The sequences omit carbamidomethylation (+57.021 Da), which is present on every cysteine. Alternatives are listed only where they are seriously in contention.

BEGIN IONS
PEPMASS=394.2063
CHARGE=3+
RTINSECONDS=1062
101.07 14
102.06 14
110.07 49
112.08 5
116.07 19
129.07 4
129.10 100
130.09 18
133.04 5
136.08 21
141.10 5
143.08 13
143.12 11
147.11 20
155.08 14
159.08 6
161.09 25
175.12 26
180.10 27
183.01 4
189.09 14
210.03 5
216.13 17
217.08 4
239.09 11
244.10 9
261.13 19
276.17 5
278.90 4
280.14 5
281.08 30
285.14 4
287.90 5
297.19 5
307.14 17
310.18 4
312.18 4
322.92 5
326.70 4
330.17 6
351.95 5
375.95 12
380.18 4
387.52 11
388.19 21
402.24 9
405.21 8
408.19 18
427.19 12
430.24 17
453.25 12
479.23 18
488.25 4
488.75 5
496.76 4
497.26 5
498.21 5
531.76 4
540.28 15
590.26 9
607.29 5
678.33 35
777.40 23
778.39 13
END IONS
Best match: TSSKVAQATCK (99%)
Monoisotopic mass: 1179.5918 Da
Error: +4.5 ppm
Share of listed intensity explained: 44%
Source protein: Hydroxymethylglutaryl-CoA lyase, mitochondrial (HMGCL, P35914)
What each peak is:
147.11 → y1 +K
307.14 → y2 +C
408.19 → y3 +T
479.23 → y4 +A
607.29 → y5 +Q
678.33 → y6 +A
777.40 → y7 +V
453.25 → y8^2 +K
496.76 → y9^2 +S
540.28 → y10^2 +S
189.09 → b2 +TS
129.10 → y1-H2O
130.09 → y1-NH3
590.26 → y5-NH3
488.25 → y9-NH3^2
531.76 → y10-NH3^2
161.09 → a2
402.24 → internal SSKV
101.07 → Q immonium
133.04 → C(cam) immonium
488.75 → y9-NH3^2 iso1

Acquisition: Taxon: Homo sapiens. The sample: material: colorectal tissue, microdissected cells (FFPE); clinical group: adenoma. Proteolytic enzyme: trypsin. Fragmented using HCD.